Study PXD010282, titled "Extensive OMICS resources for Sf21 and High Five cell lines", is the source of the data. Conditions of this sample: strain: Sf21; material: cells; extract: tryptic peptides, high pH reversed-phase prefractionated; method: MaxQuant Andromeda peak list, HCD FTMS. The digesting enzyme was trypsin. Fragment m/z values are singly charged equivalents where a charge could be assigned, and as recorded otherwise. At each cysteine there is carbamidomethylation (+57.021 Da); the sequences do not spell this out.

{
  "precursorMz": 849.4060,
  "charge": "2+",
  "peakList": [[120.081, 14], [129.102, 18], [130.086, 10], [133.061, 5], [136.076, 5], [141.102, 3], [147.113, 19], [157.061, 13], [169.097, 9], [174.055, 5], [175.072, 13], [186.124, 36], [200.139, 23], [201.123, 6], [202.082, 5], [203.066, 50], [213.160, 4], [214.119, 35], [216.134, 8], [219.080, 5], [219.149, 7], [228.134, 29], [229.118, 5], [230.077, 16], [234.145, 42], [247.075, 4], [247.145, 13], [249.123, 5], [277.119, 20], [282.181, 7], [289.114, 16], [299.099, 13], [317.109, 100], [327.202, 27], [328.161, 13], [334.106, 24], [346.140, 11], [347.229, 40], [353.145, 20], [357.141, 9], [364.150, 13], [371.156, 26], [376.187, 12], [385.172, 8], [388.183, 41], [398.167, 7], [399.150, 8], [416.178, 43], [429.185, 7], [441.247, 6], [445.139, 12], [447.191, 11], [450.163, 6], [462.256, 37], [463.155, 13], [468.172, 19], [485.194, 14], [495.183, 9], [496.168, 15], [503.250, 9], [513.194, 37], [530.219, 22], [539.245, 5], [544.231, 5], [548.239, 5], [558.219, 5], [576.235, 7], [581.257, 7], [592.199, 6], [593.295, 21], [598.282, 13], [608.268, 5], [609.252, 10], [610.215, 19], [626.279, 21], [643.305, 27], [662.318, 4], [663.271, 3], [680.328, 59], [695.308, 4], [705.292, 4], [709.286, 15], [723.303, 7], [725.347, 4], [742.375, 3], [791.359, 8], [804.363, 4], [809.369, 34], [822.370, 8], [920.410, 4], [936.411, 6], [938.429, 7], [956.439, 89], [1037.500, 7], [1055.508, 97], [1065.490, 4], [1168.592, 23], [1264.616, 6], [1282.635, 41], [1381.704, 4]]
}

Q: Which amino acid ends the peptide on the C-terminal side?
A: Residue: lysine (K).

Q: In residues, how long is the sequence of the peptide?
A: 15 residues.

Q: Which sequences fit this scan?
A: SDNVNIVFESMDLSK
Probability: 99%

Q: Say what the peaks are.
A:
147.113	y1
234.145	y2
347.229	y3
462.256	y4
593.295	y5
680.328	y6
809.369	y7
956.439	y8
1055.508	y9
1168.592	y10
1282.635	y11
1381.704	y12
203.066	b2
317.109	b3
416.178	b4
530.219	b5
643.305	b6
742.375	b7
129.102	y1-H2O
130.086	y1-NH3
216.134	y2-H2O
662.318	y6-H2O
791.359	y7-H2O
938.429	y8-H2O
1037.500	y9-H2O
1264.616	y11-H2O
299.099	b3-H2O
398.167	b4-H2O
399.150	b4-NH3
513.194	b5-NH3
626.279	b6-NH3
725.347	b7-NH3
175.072	a2
289.114	a3
388.183	a4
186.124	int(NV-CO)
200.139	int(NI-CO)
201.123	int(LS)
202.082	int(DN-CO)
213.160	int(IV)
214.119	int(NV)
219.080	int(SM)
219.149	int(VF-CO)
228.134	int(NI)
229.118	int(DL)
230.077	int(DN)
247.075	int(MD)
247.145	int(VF)
249.123	int(FE-CO)
277.119	int(FE)
327.202	int(VNI)
328.161	int(NVN)
334.106	int(SMD)
346.140	int(FES-H2O)
364.150	int(FES)
376.187	int(VFE)
441.247	int(NVNI)
447.191	int(SMDL)
120.081	imm. F

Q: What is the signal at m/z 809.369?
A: m/z: 809.369 | Ion: y7 | Description: the last 7 residues (ESMDLSK), charge 1+